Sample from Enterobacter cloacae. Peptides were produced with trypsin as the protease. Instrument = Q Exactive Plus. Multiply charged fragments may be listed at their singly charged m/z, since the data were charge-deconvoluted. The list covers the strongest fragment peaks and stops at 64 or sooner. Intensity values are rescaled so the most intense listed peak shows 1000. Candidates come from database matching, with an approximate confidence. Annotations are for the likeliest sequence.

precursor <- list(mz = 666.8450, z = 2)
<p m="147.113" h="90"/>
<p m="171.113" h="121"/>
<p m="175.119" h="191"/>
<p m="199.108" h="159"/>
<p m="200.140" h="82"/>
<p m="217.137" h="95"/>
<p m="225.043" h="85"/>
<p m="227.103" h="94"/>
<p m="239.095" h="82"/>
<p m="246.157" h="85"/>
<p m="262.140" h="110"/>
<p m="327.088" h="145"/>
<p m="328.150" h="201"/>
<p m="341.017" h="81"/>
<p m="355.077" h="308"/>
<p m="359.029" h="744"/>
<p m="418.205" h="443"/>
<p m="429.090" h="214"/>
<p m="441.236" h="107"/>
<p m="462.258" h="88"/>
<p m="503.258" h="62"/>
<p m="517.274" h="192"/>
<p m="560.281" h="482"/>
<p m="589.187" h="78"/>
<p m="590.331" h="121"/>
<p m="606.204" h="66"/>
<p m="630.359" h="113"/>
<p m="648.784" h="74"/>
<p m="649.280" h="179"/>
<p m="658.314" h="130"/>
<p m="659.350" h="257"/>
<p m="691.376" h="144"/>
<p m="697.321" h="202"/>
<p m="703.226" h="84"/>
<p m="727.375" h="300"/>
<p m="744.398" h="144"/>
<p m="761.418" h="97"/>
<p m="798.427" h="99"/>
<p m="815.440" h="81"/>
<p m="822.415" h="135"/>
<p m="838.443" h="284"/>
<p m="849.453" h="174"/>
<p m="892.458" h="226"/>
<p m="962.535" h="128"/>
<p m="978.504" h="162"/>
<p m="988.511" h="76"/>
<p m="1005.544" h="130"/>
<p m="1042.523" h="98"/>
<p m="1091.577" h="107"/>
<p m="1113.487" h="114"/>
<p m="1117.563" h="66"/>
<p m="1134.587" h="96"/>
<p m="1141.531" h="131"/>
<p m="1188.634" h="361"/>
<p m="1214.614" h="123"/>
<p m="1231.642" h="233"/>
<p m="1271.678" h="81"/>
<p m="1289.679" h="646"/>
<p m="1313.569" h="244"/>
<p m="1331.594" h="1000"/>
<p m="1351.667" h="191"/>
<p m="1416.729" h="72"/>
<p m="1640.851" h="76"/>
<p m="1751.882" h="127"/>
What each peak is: 147.11 -> y1; 262.14 -> y2; 462.26 -> y4; 761.42 -> y6; 892.46 -> y7; 1005.54 -> y8; 1134.59 -> y9; 1231.64 -> y10; 199.11 -> b2; 328.15 -> b3; 441.24 -> b4; 744.40 -> y6-17; 988.51 -> y8-17; 1117.56 -> y9-17; 1214.61 -> y10-17; 171.11 -> a2
Peptide call: TPELMQK[Carbamyl]TVDK
Posterior probability: 0.90
Monoisotopic mass: 1331.6755 Da | Precursor error: -0.0 ppm | Matched intensity: 18% | Neutral mass: 1331.675 Da | Order not shown by the fragments: Q6-K7, T8-V9